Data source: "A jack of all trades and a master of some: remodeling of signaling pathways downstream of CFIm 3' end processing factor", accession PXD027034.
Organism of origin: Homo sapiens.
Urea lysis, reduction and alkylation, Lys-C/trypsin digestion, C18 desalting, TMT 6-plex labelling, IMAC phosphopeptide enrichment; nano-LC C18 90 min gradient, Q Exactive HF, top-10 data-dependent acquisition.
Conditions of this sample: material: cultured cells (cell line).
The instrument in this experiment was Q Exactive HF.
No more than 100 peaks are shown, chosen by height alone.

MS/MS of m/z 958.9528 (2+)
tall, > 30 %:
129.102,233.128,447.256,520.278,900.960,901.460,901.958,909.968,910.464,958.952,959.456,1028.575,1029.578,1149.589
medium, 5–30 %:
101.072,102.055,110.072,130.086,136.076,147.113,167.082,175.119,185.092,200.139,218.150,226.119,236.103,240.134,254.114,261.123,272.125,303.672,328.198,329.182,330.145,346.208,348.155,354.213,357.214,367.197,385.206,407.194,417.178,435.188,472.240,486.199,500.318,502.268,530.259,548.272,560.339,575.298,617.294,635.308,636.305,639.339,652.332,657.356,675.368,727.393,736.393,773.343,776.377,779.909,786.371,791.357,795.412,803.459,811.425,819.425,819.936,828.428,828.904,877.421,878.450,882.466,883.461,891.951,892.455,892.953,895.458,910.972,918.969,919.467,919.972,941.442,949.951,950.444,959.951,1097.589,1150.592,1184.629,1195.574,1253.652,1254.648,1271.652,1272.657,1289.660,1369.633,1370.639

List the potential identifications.
YPSSISSS[Phospho]PQKDLTQAK
ID confidence: 99%

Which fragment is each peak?
y1 +K = 147.113; y2 +A = 218.150; y3 +Q = 346.208; y4 +T = 447.256; y5 +L = 560.339; y6 +D = 675.368; y7 +K = 803.459; y9 +PQ = 1028.575; y10 +S[Phospho] = 1195.574; y12 +SS = 1369.633; y15++ +SSI = 828.904; y16++ +P = 877.421; b2 +YP = 261.123; b3 +S = 348.155; b4 +S = 435.188; b5 +I = 548.272; b6 +S = 635.308; y1-H2O = 129.102; y1-NH3 = 130.086; y2-H2O = 200.139; y3-H2O = 328.198; y3-NH3 = 329.182; y6-H2O = 657.356; y10-H3PO4 = 1097.589; y11-H3PO4 = 1184.629; y12-H3PO4 = 1271.652; y14-H3PO4++ = 736.393; y14-H2O++ = 776.377; y15-H3PO4++ = 779.909; y16-H3PO4++ = 828.428; b3-H2O = 330.145; b4-H2O = 417.178; b5-H2O = 530.259; b6-H2O = 617.294; b8-H3PO4 = 791.357; a2 = 233.128; a4 = 407.194; a5 = 520.278; p-H3PO4++ = 909.968; p-H2O++ = 949.951; p-NH3++ = 950.444; p++ = 958.952; PS-H2O internal = 167.082; PS internal = 185.092; PQ internal = 226.119; PSS-H2O internal = 254.114; PSS internal = 272.125; PQK internal = 354.213; KDL internal = 357.214; PSSI internal = 385.206; PSSIS internal = 472.240; Imm-Q = 101.072; Imm-Y = 136.076; p-H3PO4++ isotope = 910.464; p-H3PO4++ 2nd isotope = 910.972; p++ isotope = 959.456; p++ 2nd isotope = 959.951; y9 isotope = 1029.578; y12-H3PO4 isotope = 1272.657; y12 isotope = 1370.639

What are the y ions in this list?
y1, y2, y3, y4, y5, y6, y7, y9, y10, y12, y15 and y16.

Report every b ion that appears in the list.
b2, b3, b4, b5 and b6.

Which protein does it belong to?
Ubiquitin-associated protein 2-like (UBAP2L, Q14157), residues 602 to 618.